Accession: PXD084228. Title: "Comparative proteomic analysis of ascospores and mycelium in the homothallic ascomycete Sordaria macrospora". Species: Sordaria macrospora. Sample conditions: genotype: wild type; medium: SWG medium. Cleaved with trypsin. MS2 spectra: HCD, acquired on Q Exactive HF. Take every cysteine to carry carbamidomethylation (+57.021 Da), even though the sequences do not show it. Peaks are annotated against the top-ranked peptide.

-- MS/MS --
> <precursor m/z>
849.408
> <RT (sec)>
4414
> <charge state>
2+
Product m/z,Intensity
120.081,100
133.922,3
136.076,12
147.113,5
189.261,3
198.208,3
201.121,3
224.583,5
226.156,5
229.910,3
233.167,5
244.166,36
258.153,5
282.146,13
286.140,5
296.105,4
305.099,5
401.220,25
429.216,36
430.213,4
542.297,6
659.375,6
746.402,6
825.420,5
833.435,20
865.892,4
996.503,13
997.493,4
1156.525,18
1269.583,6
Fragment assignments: 147.113 y1 +K; 244.166 y2 +P; 659.375 y7; 746.402 y8 +S; 833.435 y9 +S; 996.503 y10 +Y; 1156.525 y11 +C; 282.146 b3 +(-17.03)-QVA; 429.216 b4 +F; 542.297 b5 +L; 226.156 y2-H2O; 401.220 a4; 120.081 immonium F; 136.076 immonium Y
Putative IDs:
  (-17.03)-QVAFLCYSSGTSGLPK (90%)
Modified residues: cyclisation to pyroglutamate on the N-terminus
Elemental formula: C76H116N18O24S
Calculated monoisotopic mass: 1696.8131 Da
Share of listed intensity explained: 81%
From protein: Phenylacetyl-CoA ligase (SMACR_01356, A0A8S8ZUW7)
Position in protein: 201-216
Order taken from the database: Q1-A3, G10-L14